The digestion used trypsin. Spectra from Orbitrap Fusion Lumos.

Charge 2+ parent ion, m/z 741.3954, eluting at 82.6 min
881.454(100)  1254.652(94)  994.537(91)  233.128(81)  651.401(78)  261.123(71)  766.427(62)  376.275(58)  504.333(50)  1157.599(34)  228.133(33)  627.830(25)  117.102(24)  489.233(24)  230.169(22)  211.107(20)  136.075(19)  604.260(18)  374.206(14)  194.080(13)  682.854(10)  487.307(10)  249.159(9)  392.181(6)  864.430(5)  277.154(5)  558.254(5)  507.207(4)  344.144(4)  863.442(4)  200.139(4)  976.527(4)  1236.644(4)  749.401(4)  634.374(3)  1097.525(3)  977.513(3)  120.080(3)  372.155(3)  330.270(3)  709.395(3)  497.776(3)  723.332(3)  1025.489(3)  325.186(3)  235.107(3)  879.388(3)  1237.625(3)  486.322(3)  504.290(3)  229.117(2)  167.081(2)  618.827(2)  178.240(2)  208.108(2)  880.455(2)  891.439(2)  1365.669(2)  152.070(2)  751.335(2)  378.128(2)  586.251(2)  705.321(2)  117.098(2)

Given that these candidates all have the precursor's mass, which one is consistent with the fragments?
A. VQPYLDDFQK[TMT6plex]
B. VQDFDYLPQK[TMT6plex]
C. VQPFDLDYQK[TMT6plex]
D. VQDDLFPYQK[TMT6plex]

Best fit: A
A count of matched b and y ions gives 12 for A, 5 for B, 7 for C and 5 for D.

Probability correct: 0.99
Annotation: y5 = 881.454 | y8 = 1254.652 | y6 = 994.537 | internal PY-CO = 233.128 | y3 = 651.401 | internal PY = 261.123 | y4 = 766.427 | y1 = 376.275 | y2 = 504.333 | y7 = 1157.599 | b2 = 228.133 | y8²⁺ = 627.830 | internal PYLD = 489.233 | cleaved tag = 230.169 | b2-NH3 = 211.107 | immonium Y = 136.075 | internal PYLDD = 604.260 | internal PYL = 374.206 | y9-H2O²⁺ = 682.854 | y2-NH3 = 487.307 | internal YL-CO = 249.159 | internal YLD = 392.181 | y5-NH3 = 864.430 | internal YL = 277.154 | internal YLDD = 507.207 | internal LDD = 344.144 | y5-H2O = 863.442 | a2 = 200.139 | y6-H2O = 976.527 | y8-H2O = 1236.644 | y4-NH3 = 749.401 | y3-NH3 = 634.374 | y6-NH3 = 977.513 | immonium F = 120.080 | y6²⁺ = 497.776 | b3 = 325.186 | y8-NH3 = 1237.625 | y2-H2O = 486.322 | internal LD = 229.117 | y8-H2O²⁺ = 618.827 | internal DDF = 378.128